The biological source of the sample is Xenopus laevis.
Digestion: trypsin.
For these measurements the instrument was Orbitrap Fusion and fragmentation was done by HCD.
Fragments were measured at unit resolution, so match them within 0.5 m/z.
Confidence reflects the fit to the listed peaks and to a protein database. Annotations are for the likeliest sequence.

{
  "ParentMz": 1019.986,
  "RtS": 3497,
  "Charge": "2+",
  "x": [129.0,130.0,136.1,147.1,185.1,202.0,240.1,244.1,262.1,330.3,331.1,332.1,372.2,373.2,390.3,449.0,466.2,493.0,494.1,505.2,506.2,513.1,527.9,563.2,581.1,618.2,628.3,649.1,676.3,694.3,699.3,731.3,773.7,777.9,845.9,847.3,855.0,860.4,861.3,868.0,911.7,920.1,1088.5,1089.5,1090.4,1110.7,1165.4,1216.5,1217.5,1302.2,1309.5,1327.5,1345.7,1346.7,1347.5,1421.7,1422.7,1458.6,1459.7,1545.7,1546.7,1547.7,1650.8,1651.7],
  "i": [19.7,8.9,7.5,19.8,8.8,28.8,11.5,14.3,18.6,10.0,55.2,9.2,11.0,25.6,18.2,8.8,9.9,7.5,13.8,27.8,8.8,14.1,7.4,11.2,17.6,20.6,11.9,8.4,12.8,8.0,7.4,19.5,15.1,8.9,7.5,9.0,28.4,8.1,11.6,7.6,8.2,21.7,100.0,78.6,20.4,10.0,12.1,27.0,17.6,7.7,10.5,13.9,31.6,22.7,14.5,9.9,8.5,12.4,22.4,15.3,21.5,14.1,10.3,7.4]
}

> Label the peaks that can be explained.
{"y1-H2O+": 129.0, "imm. Y": 136.1, "y1+": 147.1, "b2-NH3+": 185.1, "b2+": 202.0, "y2-H2O+": 244.1, "y2+": 262.1, "b3+": 331.1, "y3-H2O+": 372.2, "y3-NH3+": 373.2, "y3+": 390.3, "a4+": 466.2, "b4+": 494.1, "y4+": 505.2, "y4+ isotope": 506.2, "b5-H2O+": 563.2, "b5+": 581.1, "y5+": 618.2, "b6-H2O+": 676.3, "b6+": 694.3, "y6+": 731.3, "y14-H2O++": 845.9, "y14++": 855.0, "y7+": 860.4, "y9+": 1088.5, "y9+ isotope": 1089.5, "y10+": 1216.5, "y10+ isotope": 1217.5, "y11+": 1345.7, "y11+ isotope": 1346.7, "b12+": 1421.7, "b12+ isotope": 1422.7, "y12+": 1458.6, "y13+": 1545.7}

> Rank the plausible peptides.
SNEYSIEKPMEILDQDK (99%)

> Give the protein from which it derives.
Intracellular hyaluronan-binding protein 4.L (habp4.L, Q6PB22), residues 166 to 182 (shared; other genes: 1).